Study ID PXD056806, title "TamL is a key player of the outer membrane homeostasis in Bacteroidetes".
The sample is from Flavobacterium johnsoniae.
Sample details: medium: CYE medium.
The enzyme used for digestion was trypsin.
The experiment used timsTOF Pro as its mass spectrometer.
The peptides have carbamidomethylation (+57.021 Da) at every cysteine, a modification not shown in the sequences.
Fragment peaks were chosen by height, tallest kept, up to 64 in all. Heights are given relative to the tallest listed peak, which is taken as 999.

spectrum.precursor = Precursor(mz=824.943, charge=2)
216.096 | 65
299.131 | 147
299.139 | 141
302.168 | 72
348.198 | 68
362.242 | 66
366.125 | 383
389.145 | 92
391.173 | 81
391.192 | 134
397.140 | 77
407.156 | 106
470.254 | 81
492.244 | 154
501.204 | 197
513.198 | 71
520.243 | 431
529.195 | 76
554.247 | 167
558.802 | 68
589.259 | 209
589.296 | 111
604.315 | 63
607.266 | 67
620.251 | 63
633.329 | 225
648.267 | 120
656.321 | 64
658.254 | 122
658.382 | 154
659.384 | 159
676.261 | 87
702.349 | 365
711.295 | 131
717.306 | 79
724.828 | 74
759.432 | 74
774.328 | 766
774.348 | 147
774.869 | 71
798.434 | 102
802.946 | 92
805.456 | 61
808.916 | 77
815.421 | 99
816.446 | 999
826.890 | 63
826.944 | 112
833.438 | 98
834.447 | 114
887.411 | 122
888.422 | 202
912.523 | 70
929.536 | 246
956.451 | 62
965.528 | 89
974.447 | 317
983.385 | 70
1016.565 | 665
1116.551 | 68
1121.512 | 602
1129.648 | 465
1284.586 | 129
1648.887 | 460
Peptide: YGGEIISIGTPAETLK
Assignment confidence: 90%
Also possible: none found
Modified residues: none | Elemental formula: C74H121N17O25 | Theoretical neutral mass: 1647.8720 Da | Matched intensity: 42% | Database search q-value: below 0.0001
Ion assignments:
  816.446 y8
  1016.565 y10
  1129.648 y11
  1648.887 precursor
  520.243 b5
  702.349 b7-H2O
  929.536 y9
  633.329 b6
  492.244 a5
  658.382 y6
  407.156 b4
  798.434 y8-H2O
  815.421 b8-H2O
  833.438 b8
  389.145 b4-H2O
  759.432 y7
Likely also present: SDYYFSLGYYDEK, charge 2, m/z 825.35; its peaks: b4 529.195, y4 554.247, b5 676.261, y6 774.328, y8 974.447, y9 1121.512, y10 1284.586